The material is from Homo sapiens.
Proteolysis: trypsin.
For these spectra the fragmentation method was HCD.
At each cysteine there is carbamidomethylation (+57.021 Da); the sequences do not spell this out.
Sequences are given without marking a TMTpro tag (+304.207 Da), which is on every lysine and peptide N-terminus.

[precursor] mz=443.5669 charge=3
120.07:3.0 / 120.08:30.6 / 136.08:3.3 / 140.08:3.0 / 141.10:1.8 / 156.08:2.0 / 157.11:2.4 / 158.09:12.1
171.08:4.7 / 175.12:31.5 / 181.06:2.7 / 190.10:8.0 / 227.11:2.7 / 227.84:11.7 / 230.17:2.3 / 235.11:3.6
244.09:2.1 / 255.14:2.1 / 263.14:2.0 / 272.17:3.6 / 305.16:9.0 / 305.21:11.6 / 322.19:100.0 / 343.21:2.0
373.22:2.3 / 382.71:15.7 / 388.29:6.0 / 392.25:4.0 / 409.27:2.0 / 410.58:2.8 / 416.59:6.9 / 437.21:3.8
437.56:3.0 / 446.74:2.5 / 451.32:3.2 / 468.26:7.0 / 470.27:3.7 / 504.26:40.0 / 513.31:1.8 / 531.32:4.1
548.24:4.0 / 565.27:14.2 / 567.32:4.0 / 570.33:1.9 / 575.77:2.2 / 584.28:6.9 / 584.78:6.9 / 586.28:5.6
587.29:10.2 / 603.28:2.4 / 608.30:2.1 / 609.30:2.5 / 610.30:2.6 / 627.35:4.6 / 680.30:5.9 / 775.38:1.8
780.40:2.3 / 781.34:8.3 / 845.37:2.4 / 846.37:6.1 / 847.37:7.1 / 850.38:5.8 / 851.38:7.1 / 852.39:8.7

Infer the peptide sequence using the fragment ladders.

At charge 3+, a precursor m/z of 443.5669 gives a neutral mass of 1327.679 Da.

Reading the y ions from the C-terminus, with water plus a proton (19.018) as the start:
y1 175.12: +156.10 = R
y2 322.19: +147.07 = F
y3 437.21: +115.02 = D
y4 565.27: +128.06 = Q
y5 680.30: +115.03 = D
y6 781.34: +101.04 = T
Between the last y ion and the whole peptide (MH+): 547.35 = a gap that could be R + S, after taking off the terminal +304.21

Partial sequence: [547.35]TDQDFR.

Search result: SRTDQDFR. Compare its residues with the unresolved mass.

547.35 Da is [TMTpro]-SR, whose residues add up to 547.340.
Its calculated mass is 1327.681 Da, and the precursor gives 1327.679.

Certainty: 0.99
Peak identities: {"y1": 175.12, "y2": 322.19, "y3": 437.21, "y4": 565.27, "y5": 680.30, "y6": 781.34, "b1": 392.25, "b4^2": 382.71, "b5^2": 446.74, "b6^2": 504.26, "y1-H2O": 157.11, "y1-NH3": 158.09, "y2-NH3": 305.16, "y4-NH3": 548.24, "b2-NH3": 531.32, "precursor-H2O^3": 437.56, "DQ internal": 244.09, "imm(F)": 120.08, "cleaved tag": 305.21}